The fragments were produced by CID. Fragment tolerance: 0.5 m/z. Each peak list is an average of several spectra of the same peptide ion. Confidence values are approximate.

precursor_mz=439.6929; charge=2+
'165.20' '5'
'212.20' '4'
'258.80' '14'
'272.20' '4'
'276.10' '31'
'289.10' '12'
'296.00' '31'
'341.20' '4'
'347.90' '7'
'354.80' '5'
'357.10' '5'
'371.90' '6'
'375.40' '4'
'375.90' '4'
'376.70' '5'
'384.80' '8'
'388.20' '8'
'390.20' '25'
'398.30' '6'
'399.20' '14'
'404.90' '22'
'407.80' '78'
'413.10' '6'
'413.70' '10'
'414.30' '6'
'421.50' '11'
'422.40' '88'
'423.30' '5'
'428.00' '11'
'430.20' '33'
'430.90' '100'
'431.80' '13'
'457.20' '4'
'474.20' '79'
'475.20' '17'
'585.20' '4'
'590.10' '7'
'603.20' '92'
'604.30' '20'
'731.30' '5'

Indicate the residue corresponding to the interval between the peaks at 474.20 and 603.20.
A residue mass of 129.04, that of glutamate (E), matches the observed gap of 129.00.

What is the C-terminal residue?
Arginine, R.

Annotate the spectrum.
y2 +NR = 289.10; y4 +GQ = 474.20; y5 +E = 603.20; y6 +Q = 731.30; b2 +M(ox)Q = 276.10; b5 +EGQ = 590.10; y3-H2O = 399.20; y4-NH3 = 457.20; y5-H2O = 585.20; b3-NH3 = 388.20; prec-H2O^2 = 430.90; y4 isotope = 475.20; y5 isotope = 604.30

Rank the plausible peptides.
M(ox)QEGQNR
Confidence in the match: 0.98

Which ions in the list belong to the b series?
b2 and b5.

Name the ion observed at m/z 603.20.
m/z 603.20 = y5; the last 5 residues (EGQNR), charge 1+.

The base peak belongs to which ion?
At m/z 430.90 the ion is prec-H2O^2, which denotes the whole peptide after loss of water.

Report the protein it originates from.
RNA polymerase-binding transcription factor DksA (dksA, P0ABS1), residues 1 to 7.